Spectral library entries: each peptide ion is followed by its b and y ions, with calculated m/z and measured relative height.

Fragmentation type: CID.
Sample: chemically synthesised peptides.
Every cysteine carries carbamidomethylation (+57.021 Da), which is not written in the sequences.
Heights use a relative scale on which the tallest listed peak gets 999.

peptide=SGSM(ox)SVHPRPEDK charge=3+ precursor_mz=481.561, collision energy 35
145.061	44	b2
147.113	65	y1
196.095	14	y3^2+
232.093	57	b3
262.140	426	y2
322.672	28	y5^2+
351.647	47	b7^2+
371.198	389	y6^2+
379.128	60	b4
391.182	47	y3
400.174	74	b8^2+
439.728	543	y7^2+
466.160	170	b5
478.224	2	b9^2+
488.235	23	y4
489.262	68	y8^2+
526.751	37	b10^2+
532.778	670	y9^2+
591.272	976	b11^2+
606.296	402	y10^2+
644.336	31	y5
648.786	661	b12^2+
649.812	999	y11^2+
678.322	351	y12^2+
702.288	164	b7
741.389	149	y6
799.340	13	b8
878.448	18	y7
955.441	13	b9
977.516	2	y8
1052.494	1	b10
1064.548	4	y9

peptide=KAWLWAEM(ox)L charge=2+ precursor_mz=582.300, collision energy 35
200.139	75	b2
250.155	1	b4^2+
279.137	231	y2
343.195	6	b5^2+
378.713	5	b6^2+
386.219	152	b3
408.180	90	y3
443.235	99	b7^2+
479.217	592	y4
499.303	900	b4
516.752	999	b8^2+
665.296	432	y5
685.382	809	b5
756.419	228	b6
778.380	174	y6
885.462	361	b7
964.460	57	y7
1032.497	549	b8
1035.497	32	y8

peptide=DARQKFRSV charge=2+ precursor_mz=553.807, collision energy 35
187.071	5	b2
205.118	6	y2
300.167	8	b5^2+
343.172	12	b3
361.219	10	y3
373.701	7	b6^2+
382.724	1	y6^2+
451.751	102	b7^2+
460.775	47	y7^2+
471.231	5	b4
495.267	55	b8^2+
496.293	999	y8^2+
508.288	24	y4
636.383	26	y5
746.394	7	b6
764.441	48	y6
920.542	1	y7